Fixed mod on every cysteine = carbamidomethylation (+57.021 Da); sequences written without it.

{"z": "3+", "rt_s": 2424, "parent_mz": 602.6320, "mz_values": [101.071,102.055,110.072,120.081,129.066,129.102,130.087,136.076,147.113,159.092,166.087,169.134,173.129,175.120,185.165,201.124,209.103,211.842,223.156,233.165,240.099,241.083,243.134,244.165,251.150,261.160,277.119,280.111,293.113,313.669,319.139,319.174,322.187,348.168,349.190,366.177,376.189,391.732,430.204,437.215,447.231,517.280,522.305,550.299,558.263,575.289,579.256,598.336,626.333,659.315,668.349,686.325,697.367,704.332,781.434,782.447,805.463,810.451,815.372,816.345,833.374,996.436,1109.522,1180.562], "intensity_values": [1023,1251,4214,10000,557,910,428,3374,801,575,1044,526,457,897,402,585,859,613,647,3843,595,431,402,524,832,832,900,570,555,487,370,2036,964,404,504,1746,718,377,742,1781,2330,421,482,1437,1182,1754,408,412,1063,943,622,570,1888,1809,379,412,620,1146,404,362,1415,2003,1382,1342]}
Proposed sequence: FLDIHAIYEEQQGSR
Estimated probability: 99%
Molecular formula: C80H120N22O26
Theoretical neutral mass: 1804.8744 Da
Mass error: -0.1 ppm
Matched intensity: 78%
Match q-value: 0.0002
Measured neutral mass: 1804.874 Da
Peptide ends: one end was not made by the enzyme
Fragment ions: immonium F 120.081, immonium H 110.072, a(2) 233.165, immonium Y 136.076, y(4) 447.231, y(3) 319.174, y(8) 996.436, b(6) 697.367, y(6) 704.332, int. DIHA 437.215, y(5) 575.289, int. DIH 366.177, y(7) 833.374, y(9) 1109.522, y(10) 1180.562, immonium E 102.055, y(5)-NH3 558.263, b(7) 810.451, b(5) 626.333, immonium Q 101.071, int. IHA 322.187, y(11)(2+) 659.315, y(1) 175.120, int. HA 209.103, int. IH 251.150, b(2) 261.160, y(4)-NH3 430.204, b(3) 376.189, int. IH-CO 223.156, y(6)-H2O 686.325, int. YE 293.113, b(6)(2+) 349.190, b(5)(2+) 313.669, a(5) 598.336, y(7)-H2O 815.372, y(7)-NH3 816.345

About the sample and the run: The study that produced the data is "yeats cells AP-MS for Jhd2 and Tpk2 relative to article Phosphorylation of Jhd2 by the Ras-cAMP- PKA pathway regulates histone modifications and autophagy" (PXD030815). The sample was taken from Saccharomyces cerevisiae. Recorded for this sample: material: affinity-purified protein complexes from cell lysate; medium: YPD rich medium; time: grown to OD600 1.0; extract: anti-FLAG or IgG bead affinity purification, on-bead trypsin digest. Digestion of the proteins employed trypsin. The spectra come from Q Exactive HF, and fragmentation was by HCD.